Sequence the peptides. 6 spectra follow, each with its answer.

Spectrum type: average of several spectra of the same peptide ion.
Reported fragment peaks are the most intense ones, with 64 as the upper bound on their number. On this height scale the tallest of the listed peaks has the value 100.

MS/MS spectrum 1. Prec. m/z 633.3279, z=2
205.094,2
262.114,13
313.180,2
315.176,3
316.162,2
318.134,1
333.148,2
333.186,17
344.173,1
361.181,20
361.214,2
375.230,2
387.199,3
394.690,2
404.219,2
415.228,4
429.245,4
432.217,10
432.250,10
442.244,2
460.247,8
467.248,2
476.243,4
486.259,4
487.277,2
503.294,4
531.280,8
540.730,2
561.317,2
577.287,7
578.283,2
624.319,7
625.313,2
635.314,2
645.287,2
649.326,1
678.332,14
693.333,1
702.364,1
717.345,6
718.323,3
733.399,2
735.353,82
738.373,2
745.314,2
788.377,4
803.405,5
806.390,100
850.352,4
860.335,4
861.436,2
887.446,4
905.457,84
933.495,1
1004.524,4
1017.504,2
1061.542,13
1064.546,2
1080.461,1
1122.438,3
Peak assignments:
* 361.214 = y3 +VSR
* 476.243 = y4 +D
* 577.287 = y5 +T
* 678.332 = y6 +T
* 735.353 = y7 +G
* 806.390 = y8 +A
* 1061.542 = y11 +GVV
* 205.094 = b2 +GF
* 262.114 = b3 +G
* 361.181 = b4 +V
* 460.247 = b5 +V
* 531.280 = b6 +A
* 717.345 = y7-H2O
* 718.323 = y7-NH3
* 788.377 = y8-H2O
* 394.690 = y8-H2O^2
* 442.244 = b5-H2O
* 333.186 = a4
* 432.250 = a5
* 503.294 = a6
* 624.319 = precursor-H2O^2
* 578.283 = y5+i
Suggested sequence: GFGVVAGTTDVSR (prob. 99%)
Calculated monoisotopic mass: 1264.6412 Da

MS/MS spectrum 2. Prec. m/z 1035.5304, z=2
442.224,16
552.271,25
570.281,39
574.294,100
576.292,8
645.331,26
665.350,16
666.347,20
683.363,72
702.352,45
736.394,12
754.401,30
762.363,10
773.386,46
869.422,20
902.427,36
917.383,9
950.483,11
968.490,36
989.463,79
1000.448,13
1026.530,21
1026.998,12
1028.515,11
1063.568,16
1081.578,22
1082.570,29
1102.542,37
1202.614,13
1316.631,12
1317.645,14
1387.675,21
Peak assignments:
* 574.294 = y5
* 645.331 = y6 +A
* 702.352 = y7 +G
* 773.386 = y8 +A
* 902.427 = y9 +E
* 989.463 = y10 +S
* 1102.542 = y11 +L
* 1316.631 = y13 +DV
* 1387.675 = y14 +A
* 442.224 = b4
* 570.281 = b5 +Q
* 683.363 = b6 +I
* 754.401 = b7 +A
* 869.422 = b8 +D
* 968.490 = b9 +V
* 1081.578 = b10 +L
* 552.271 = b5-H2O
* 665.350 = b6-H2O
* 736.394 = b7-H2O
* 950.483 = b9-H2O
* 1063.568 = b10-H2O
* 1026.998 = precursor-NH3^2
* 1082.570 = b10+i
* 1317.645 = y13+i
Suggested sequence: ELAQQIADVLSEAGAPC(cam)GIK (prob. 99%)
Calculated monoisotopic mass: 2069.0463 Da

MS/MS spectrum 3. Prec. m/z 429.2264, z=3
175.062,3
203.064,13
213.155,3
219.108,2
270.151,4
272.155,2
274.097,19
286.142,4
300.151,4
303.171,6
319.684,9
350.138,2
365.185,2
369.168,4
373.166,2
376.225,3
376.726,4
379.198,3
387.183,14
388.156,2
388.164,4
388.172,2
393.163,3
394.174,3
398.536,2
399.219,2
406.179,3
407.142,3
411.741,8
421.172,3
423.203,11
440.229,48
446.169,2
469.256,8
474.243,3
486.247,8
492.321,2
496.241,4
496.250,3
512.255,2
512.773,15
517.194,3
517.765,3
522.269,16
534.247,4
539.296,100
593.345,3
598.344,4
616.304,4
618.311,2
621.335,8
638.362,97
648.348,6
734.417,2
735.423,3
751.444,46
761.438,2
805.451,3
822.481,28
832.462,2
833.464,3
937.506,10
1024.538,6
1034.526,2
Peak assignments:
* 303.171 = y2 +QR
* 440.229 = y3 +H
* 539.296 = y4 +V
* 270.151 = y4^2
* 638.362 = y5 +V
* 319.684 = y5^2
* 751.444 = y6 +L
* 376.225 = y6^2
* 822.481 = y7 +A
* 411.741 = y7^2
* 937.506 = y8 +D
* 469.256 = y8^2
* 1024.538 = y9 +S
* 512.773 = y9^2
* 286.142 = y2-NH3
* 423.203 = y3-NH3
* 522.269 = y4-NH3
* 621.335 = y5-NH3
* 734.417 = y6-NH3
* 805.451 = y7-NH3
* 517.194 = b6-H2O
* 203.064 = int. SD
* 213.155 = int. LV
* 274.097 = int. SDA
* 300.151 = int. DAL
* 365.185 = int. VHQ
* 387.183 = int. SDAL
* 399.219 = int. DALV
Suggested sequence: GGFSDALVVHQR (prob. 99%)
Calculated monoisotopic mass: 1284.6575 Da

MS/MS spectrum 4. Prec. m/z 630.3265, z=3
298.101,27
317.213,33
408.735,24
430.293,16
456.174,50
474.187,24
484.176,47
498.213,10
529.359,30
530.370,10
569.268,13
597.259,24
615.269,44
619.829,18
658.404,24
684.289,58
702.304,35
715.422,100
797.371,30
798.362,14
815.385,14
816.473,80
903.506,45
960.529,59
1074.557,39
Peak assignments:
* 317.213 = y3 +LGK
* 430.293 = y4 +I
* 529.359 = y5 +V
* 658.404 = y6 +E
* 715.422 = y7 +G
* 816.473 = y8 +T
* 408.735 = y8^2
* 903.506 = y9 +S
* 960.529 = y10 +G
* 1074.557 = y11 +N
* 615.269 = b5
* 702.304 = b6 +S
* 815.385 = b7 +L
* 298.101 = b3-H2O
* 484.176 = b4-H2O
* 597.259 = b5-H2O
* 684.289 = b6-H2O
* 797.371 = b7-H2O
* 530.370 = y5+i
* 798.362 = b7-H2O+i
Suggested sequence: EGEWLSLNGSTGEVILGK (prob. 99%)
Calculated monoisotopic mass: 1887.9578 Da

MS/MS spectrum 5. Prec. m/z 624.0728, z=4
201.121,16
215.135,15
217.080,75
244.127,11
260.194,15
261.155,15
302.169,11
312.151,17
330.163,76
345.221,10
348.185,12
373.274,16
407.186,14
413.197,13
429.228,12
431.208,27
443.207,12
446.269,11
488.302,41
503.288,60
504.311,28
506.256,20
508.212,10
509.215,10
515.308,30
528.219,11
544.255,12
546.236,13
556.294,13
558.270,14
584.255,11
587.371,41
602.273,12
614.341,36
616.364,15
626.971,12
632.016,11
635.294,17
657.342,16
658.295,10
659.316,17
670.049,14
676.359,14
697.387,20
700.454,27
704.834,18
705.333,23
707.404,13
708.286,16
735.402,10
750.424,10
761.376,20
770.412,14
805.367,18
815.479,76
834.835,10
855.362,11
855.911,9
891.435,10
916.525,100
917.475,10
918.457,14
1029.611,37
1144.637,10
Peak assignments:
* 345.221 = y3 +AVR
* 446.269 = y4 +T
* 704.834 = y13^2
* 761.376 = y14^2 +L
* 261.155 = b2 +FL
* 503.288 = b4 +LE
* 616.364 = b5 +L
* 705.333 = y13^2+i
Suggested sequence: FLLELPAGMLDDEKGDFVGTAVR (prob. 90%)
Calculated monoisotopic mass: 2492.2621 Da

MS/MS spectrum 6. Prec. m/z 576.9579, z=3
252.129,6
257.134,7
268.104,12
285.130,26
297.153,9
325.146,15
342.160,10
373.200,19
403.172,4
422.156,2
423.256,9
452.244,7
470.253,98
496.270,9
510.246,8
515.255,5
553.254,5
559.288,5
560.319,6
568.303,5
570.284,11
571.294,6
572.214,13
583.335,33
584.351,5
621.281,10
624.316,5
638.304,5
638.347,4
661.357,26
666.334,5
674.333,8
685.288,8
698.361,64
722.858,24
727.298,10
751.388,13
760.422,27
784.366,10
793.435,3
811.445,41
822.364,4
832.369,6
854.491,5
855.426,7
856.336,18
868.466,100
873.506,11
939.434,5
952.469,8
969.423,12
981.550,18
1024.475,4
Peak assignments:
* 423.256 = y3 +YLK
* 560.319 = y4 +H
* 661.357 = y5 +T
* 760.422 = y6 +V
* 873.506 = y7 +L
* 674.333 = y11^2
* 722.858 = y12^2 +P
* 285.130 = b2 +FH
* 727.298 = b6
* 856.336 = b7 +E
* 969.423 = b8 +L
* 257.134 = a2
* 515.255 = int. THYL
* 572.214 = int. PTDEE
* 685.288 = int. PTDEEL
Suggested sequence: FHPTDEELVTHYLK (prob. 99%)
Calculated monoisotopic mass: 1727.8519 Da

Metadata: The sample was sourced from Zea mays. For these spectra the fragmentation method was CID.